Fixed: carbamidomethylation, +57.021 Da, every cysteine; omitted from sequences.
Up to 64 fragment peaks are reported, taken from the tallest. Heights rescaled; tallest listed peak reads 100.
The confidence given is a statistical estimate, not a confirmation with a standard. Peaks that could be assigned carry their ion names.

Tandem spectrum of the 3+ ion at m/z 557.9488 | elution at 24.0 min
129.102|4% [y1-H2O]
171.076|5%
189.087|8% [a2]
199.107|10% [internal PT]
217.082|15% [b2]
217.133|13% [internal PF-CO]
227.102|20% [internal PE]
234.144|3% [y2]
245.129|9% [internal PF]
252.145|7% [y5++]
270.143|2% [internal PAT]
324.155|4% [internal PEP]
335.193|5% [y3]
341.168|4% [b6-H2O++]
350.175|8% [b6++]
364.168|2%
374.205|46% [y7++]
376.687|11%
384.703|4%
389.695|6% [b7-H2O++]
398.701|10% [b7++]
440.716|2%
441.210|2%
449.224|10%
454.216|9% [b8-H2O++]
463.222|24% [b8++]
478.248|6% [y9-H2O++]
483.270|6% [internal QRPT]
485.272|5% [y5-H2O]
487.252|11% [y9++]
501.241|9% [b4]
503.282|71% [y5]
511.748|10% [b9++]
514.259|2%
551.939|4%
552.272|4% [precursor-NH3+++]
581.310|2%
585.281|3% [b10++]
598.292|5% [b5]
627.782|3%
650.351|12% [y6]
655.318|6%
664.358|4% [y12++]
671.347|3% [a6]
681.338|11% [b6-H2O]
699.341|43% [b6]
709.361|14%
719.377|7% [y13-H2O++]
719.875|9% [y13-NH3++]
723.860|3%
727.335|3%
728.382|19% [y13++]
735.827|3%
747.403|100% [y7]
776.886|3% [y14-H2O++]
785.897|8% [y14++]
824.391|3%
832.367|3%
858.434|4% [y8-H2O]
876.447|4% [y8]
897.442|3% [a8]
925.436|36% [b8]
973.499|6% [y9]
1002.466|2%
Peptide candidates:
  TDQRPTPEPFPATSK (confidence 0.99)
Modifications: none; Error: -1.1 ppm; Precursor neutral mass: 1670.825 Da; Order taken from the database: P11-A12, S14-K15

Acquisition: MS2 fragmentation method: HCD. Origin: chemical peptide synthesis.